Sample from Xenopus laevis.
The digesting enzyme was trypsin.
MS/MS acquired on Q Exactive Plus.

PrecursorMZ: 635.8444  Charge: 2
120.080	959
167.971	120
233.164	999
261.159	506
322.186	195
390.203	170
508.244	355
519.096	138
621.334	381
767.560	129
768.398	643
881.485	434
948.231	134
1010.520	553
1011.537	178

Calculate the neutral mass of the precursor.
From (m/z − 1.00728) × 2 we get 1269.674 Da.

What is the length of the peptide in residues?
It contains 10 residues.

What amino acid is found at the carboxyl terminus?
That is arginine (R).

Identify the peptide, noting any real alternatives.
#1 FLELFLGEFR, probability 0.99

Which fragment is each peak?
  120.08 immonium F
  233.16 a2
  261.16 b2
  322.19 y2
  390.20 b3
  508.24 y4
  621.33 y5
  768.40 y6
  881.49 y7
  1010.52 y8

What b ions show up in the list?
b2 and b3.

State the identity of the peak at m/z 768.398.
m/z: 768.398 | Ion: y6 | Description: the last 6 residues (FLGEFR), charge 1+